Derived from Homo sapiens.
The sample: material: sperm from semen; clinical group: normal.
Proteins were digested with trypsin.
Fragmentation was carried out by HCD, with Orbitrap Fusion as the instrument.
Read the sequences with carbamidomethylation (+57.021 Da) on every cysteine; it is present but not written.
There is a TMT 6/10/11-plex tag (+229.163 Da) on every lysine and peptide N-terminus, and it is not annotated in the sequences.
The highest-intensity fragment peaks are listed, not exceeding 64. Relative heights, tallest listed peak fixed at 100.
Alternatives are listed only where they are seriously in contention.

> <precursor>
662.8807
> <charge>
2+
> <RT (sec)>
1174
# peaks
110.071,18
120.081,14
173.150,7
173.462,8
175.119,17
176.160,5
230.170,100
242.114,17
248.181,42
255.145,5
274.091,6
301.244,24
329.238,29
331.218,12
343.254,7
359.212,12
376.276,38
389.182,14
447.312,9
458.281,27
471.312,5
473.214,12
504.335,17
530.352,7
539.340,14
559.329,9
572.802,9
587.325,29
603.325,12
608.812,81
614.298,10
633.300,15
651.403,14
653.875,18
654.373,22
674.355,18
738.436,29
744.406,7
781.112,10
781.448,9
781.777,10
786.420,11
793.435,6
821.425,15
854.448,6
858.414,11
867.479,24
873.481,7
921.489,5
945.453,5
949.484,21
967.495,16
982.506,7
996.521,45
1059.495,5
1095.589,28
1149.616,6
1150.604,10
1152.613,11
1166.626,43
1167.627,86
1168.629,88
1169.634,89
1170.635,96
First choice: VEESFQK (secure, 99%)
Modifications: only the fixed ones
Chemical formula: C54[13C]8H99N11[15N]2O18
Bonds covered: 6 of 6
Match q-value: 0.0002
Taxon: Homo sapiens
Measured neutral mass: 1323.747 Da
Order not shown by the fragments: none
Annotated peaks:
| m/z | ion |
|---|---|
| 376.276 | y1 +K |
| 504.335 | y2 +Q |
| 651.403 | y3 +F |
| 738.436 | y4 +S |
| 867.479 | y5 +E |
| 996.521 | y6 +E |
| 329.238 | b1 +V |
| 458.281 | b2 +E |
| 587.325 | b3 +E |
| 674.355 | b4 +S |
| 821.425 | b5 +F |
| 949.484 | b6 +Q |
| 301.244 | a1 |
| 559.329 | a3 |
| 793.435 | a5 |
| 921.489 | a6 |
| 653.875 | precursor-H2O++ |
| 654.373 | precursor-NH3++ |
| 120.081 | imm. F |
| 230.170 | intact tag |